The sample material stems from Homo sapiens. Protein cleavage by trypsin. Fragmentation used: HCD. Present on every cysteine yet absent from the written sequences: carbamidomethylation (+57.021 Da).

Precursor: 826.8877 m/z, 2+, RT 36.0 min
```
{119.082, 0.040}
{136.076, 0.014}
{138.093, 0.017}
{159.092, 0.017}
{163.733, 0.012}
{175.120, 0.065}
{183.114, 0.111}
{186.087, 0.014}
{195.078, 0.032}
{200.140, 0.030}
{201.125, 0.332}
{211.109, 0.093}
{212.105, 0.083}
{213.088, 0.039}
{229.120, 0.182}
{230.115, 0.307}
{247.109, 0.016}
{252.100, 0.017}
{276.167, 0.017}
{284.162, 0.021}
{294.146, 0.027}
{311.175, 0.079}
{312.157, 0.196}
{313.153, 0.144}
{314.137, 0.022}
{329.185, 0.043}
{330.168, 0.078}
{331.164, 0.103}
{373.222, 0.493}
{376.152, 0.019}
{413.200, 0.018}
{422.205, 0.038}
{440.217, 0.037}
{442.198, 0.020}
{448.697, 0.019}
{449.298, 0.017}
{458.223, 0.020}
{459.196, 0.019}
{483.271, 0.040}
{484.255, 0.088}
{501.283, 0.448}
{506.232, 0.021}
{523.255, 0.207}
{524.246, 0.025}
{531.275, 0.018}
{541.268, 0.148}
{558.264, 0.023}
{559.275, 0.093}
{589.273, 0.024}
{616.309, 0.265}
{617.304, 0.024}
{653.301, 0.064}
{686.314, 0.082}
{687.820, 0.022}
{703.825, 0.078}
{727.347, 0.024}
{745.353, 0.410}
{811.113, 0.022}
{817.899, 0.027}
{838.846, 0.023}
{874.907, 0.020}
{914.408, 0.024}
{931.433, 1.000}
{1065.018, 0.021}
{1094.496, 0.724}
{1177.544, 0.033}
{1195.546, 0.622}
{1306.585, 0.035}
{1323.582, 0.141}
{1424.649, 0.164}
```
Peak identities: 136.08 is imm(Y) | 159.09 is imm(W) | 175.12 is y1 | 201.13 is a2 | 211.11 is b2-H2O | 212.11 is int(TQ-H2O) | 229.12 is b2 | 230.12 is int(TQ) | 276.17 is y2 | 311.18 is int(VTQ-H2O) | 312.16 is b3-H2O | 313.15 is int(TQT-H2O) | 329.19 is int(VTQ) | 330.17 is b3 | 331.16 is int(TQT) | 373.22 is y3 | 440.22 is b4-H2O | 442.20 is int(DQPT) | 458.22 is b4 | 483.27 is y4-H2O | 484.26 is y4-NH3 | 501.28 is y4 | 541.27 is b5-H2O | 559.28 is b5 | 589.27 is y9-H2O++ | 616.31 is y5 | 653.30 is y10-H2O++ | 703.83 is y11-H2O++ | 727.35 is y6-H2O | 745.35 is y6 | 914.41 is y7-NH3 | 931.43 is y7 | 1094.50 is y8 | 1177.54 is y9-H2O | 1195.55 is y9 | 1306.59 is y10-NH3 | 1424.65 is y11
Top hit: Q[+0.9840]VTQTYWEDQPTR
Confidence: firm
Calculated mass: 1651.7478 Da | Precursor mass error: +7.9 ppm | Explained intensity: 85% | Bonds covered: 11 of 12 | Protein: Thrombospondin-2 (THBS2, P35442) | Position in protein: 1044-1056 | Organism: Homo sapiens